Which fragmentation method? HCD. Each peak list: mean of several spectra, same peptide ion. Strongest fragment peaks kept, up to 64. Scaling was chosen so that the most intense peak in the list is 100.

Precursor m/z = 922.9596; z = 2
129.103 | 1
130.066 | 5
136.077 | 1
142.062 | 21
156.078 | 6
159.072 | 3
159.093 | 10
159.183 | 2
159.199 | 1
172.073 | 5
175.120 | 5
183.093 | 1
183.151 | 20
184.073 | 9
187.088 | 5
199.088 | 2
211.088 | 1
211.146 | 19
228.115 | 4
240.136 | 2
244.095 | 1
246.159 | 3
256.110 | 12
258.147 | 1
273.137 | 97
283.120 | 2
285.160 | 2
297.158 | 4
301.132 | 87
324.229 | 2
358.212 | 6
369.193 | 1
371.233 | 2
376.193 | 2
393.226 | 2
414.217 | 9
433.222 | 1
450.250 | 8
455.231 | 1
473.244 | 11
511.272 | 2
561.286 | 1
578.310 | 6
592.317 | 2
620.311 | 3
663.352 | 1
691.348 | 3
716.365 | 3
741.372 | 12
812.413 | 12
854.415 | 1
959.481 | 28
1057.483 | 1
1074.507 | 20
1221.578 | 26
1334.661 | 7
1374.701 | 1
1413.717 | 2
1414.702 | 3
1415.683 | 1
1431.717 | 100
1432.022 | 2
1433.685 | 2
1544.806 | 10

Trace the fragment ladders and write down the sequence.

A neutral mass of 1843.905 Da follows from the precursor at m/z 922.9596 with charge 2+.

Stepping through the y ions from the C-terminus, beginning from water plus a proton (19.018):
y1 175.120: +156.102 = R
y2 246.159: +71.039 = A
y3 393.226: +147.067 = F
y4 450.250: +57.024 = G
y5 578.310: +128.060 = Q
y6 741.372: +163.062 = Y
y7 812.413: +71.041 = A
y8 959.481: +147.068 = F
y9 1074.507: +115.026 = D
y10 1221.578: +147.071 = F
y11 1334.661: +113.083 = L/I
y12 1431.717: +97.056 = P
y13 1544.806: +113.089 = L/I
What remains between the final y ion and the whole peptide (MH+)? 300.11 = tentatively H + Y, or N + W, order unknown

Reading from the N-terminal end, the b series starts at a proton (1.007):
b2 301.132: +300.125 = tentatively H + Y, or N + W, order unknown
b3 414.217: +113.085 = L/I
b4 511.272: +97.055 = P

Result: (300.125 Da)LPLFDFAYQGFAR, incomplete where a mass is shown. Leu and Ile weigh the same, so both are written L.

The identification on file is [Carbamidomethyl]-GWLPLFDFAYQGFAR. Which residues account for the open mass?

The gap of 300.125 is [Carbamidomethyl]-GW, calculated 300.122.
The whole peptide comes to 1843.905 Da, against 1843.905 measured.

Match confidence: near certain
Marked peaks:
- imm(Y), 136.08
- imm(W), 159.09
- y1, 175.12
- int(LP-CO), 183.15
- int(LP), 211.15
- y2, 246.16
- a2, 273.14
- b2-H2O, 283.12
- b2, 301.13
- int(LPL), 324.23
- int(PLF), 358.21
- int(LFD), 376.19
- y3, 393.23
- b3, 414.22
- y4-NH3, 433.22
- y4, 450.25
- int(PLFD), 473.24
- b4, 511.27
- y5-NH3, 561.29
- y5, 578.31
- int(PLFDF), 620.31
- int(PLFDFA), 691.35
- y12++, 716.37
- y6, 741.37
- y7, 812.41
- y8, 959.48
- y9-NH3, 1057.48
- y9, 1074.51
- y10, 1221.58
- y11, 1334.66
- y12-H2O, 1413.72
- y12-NH3, 1414.70
- y12-NH3 isotope, 1415.68
- y12, 1431.72
- y13, 1544.81